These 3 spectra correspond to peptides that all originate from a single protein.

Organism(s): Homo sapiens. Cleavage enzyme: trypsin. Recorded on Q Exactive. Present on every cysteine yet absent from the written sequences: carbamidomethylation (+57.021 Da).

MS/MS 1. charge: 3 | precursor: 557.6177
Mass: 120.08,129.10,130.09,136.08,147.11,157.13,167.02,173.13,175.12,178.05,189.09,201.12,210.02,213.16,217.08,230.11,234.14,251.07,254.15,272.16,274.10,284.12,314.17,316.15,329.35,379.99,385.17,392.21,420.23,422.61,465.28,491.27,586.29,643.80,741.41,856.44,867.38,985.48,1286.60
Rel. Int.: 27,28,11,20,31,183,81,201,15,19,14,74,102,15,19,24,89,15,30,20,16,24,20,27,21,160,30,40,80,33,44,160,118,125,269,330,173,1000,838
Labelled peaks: 147.11 [y1 +K]; 234.14 [y2 +S]; 420.23 [y3 +W]; 491.27 [y4 +A]; 741.41 [y6 +HL]; 856.44 [y7 +D]; 985.48 [y8 +E]; 586.29 [y10++ +SV]; 1286.60 [y11 +D]; 643.80 [y11++]; 272.16 [b3 +ALS]; 129.10 [y1-H2O]; 130.09 [y1-NH3]; 254.15 [b3-H2O]; 157.13 [a2]; 173.13 [internal-LS-CO]; 201.12 [internal-LS]; 316.15 [internal-SID]
ID: ALSIDSVEDHLAWSK
Estimated probability: 0.99

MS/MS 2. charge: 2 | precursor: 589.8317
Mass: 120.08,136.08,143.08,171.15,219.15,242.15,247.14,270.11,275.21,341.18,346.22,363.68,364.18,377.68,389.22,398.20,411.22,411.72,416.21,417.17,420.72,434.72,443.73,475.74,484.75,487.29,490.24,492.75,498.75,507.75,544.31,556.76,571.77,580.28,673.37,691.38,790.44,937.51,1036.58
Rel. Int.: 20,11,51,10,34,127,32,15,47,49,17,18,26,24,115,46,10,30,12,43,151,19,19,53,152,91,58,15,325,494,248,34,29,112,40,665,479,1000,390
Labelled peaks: 275.21 [y2 +KK]; 487.29 [y4 +PD]; 544.31 [y5 +G]; 691.38 [y6 +F]; 790.44 [y7 +V]; 937.51 [y8 +F]; 1036.58 [y9 +V]; 143.08 [b1 +(+43.01)-V]; 242.15 [b2 +V]; 389.22 [b3 +F]; 673.37 [y6-H2O]; 219.15 [internal-VF-CO]; 247.14 [internal-VF]; 270.11 [internal-GPD]; 341.18 [internal-PDK]; 398.20 [internal-GPDK]; 120.08 [imm F]
ID: (+43.01)-VVFVFGPDKK
Estimated probability: 0.85

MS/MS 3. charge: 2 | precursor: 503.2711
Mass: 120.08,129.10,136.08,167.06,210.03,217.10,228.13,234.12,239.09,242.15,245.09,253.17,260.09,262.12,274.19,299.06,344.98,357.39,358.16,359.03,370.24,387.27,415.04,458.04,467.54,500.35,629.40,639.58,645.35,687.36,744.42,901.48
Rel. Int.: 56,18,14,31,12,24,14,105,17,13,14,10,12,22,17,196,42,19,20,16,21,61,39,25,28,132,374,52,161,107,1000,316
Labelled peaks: 274.19 [y2 +RV]; 387.27 [y3 +L]; 500.35 [y4 +I]; 629.40 [y5 +E]; 744.42 [y6 +D]; 262.12 [b2 +NF]; 370.24 [y3-NH3]; 245.09 [b2-NH3]; 234.12 [a2]; 358.16 [internal-DEI]; 120.08 [imm F]
ID: NFDEILRV
Estimated probability: 0.99

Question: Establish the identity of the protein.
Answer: Peroxiredoxin-6 (PRDX6, P30041).

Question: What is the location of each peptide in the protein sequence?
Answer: ALSIDSVEDHLAWSK (70-84), VVFVFGPDKK (133-142), NFDEILRV (156-163).

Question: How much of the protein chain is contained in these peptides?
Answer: Residues covered: 33; residues in the protein: 224; coverage: 15%.